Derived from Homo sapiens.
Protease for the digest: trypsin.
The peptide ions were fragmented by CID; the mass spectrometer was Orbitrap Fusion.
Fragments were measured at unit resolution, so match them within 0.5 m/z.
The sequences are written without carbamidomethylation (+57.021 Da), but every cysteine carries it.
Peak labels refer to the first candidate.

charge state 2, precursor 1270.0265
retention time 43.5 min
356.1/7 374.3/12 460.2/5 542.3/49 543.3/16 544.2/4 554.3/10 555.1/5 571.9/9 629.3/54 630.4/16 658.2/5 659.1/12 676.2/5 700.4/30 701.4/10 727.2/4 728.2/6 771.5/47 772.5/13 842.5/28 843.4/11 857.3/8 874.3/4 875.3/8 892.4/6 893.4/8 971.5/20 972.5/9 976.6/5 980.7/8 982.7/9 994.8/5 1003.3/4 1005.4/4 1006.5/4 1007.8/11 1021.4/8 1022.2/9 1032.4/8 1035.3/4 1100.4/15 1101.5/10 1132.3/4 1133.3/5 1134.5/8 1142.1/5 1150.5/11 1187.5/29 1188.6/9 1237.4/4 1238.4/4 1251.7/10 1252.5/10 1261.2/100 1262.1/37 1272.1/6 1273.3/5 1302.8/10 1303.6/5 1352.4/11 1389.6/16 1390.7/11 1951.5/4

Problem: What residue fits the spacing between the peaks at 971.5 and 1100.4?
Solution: The match is glutamate (E): gap 128.9, residue mass 129.0.

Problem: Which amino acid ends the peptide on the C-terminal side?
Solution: It is lysine (K).

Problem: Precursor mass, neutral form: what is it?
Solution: Neutral mass = 2 × (m/z − 1.00728) = 2538.038 Da.

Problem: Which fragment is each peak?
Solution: [(374.3, "y3 +QVK"), (542.3, "y5 +PA"), (629.3, "y6 +S"), (700.4, "y7 +A"), (771.5, "y8 +A"), (842.5, "y9 +A"), (971.5, "y10 +E"), (1100.4, "y11 +E"), (1187.5, "y12 +S"), (1302.8, "y13 +D"), (1389.6, "y14 +S"), (460.2, "b4"), (676.2, "b6 +ES"), (892.4, "b8 +SE"), (1021.4, "b9 +E"), (1150.5, "b10 +E"), (1237.4, "b11 +S"), (1352.4, "b12 +D"), (356.1, "b3-NH3"), (658.2, "b6-H2O"), (659.1, "b6-NH3"), (874.3, "b8-H2O"), (875.3, "b8-NH3"), (1003.3, "b9-H2O"), (1132.3, "b10-H2O"), (1133.3, "b10-NH3"), (1261.2, "prec-H2O(2+)"), (543.3, "y5+i"), (630.4, "y6+i"), (701.4, "y7+i"), (772.5, "y8+i"), (843.4, "y9+i"), (972.5, "y10+i"), (1101.5, "y11+i"), (1188.6, "y12+i"), (1238.4, "b11+i"), (1303.6, "y13+i"), (1390.7, "y14+i")]

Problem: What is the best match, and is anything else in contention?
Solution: QEDSESSEEESDSEEAAASPAQVK
P(correct): 0.99